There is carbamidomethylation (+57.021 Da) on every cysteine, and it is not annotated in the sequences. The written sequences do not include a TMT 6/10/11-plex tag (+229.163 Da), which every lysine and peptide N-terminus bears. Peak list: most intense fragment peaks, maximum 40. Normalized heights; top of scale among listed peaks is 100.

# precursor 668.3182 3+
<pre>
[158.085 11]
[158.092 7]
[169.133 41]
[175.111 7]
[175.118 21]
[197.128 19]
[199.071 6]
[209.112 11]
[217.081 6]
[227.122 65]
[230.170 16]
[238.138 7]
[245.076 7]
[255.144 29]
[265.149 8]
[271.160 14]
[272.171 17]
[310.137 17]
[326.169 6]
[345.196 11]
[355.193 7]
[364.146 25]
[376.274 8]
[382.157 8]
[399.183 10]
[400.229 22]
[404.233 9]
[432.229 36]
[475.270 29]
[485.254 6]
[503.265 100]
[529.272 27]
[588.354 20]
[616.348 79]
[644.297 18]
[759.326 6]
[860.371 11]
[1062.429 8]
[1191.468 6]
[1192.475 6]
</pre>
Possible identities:
1) DSAIPVESDTDDEGAPR (confidence 99%)
Modifications: only the fixed ones | Chemical formula: C79[13C]4H132N21[15N]O35 | Mass error: -0.1 ppm | Share of listed intensity explained: 74% | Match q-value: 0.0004 | Organism: Homo sapiens | Observed mass: 2001.933 Da
Matched peaks: {"y1-NH3": 158.092, "int PV-CO": 169.133, "y1": 175.118, "int PV": 197.128, "int ES-H2O": 199.071, "int ES": 217.081, "whole tag": 230.170, "int DE": 245.076, "y2-NH3": 255.144, "y2": 272.171, "int PVE": 326.169, "b1": 345.196, "y4": 400.229, "a2": 404.233, "b2": 432.229, "a3": 475.270, "b3-H2O": 485.254, "b3": 503.265, "y5": 529.272, "a4": 588.354, "b4": 616.348, "y6": 644.297, "y7": 759.326, "y8": 860.371, "y10": 1062.429, "y11": 1191.468, "y11 iso1": 1192.475}

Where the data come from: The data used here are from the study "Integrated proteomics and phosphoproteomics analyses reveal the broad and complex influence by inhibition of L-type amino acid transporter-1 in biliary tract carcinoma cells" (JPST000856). Sample species: Homo sapiens. Sample details: strain: KKU-100; material: biliary tract cancer cells; extract: whole proteome. The digesting enzyme was trypsin. Spectra from Q Exactive.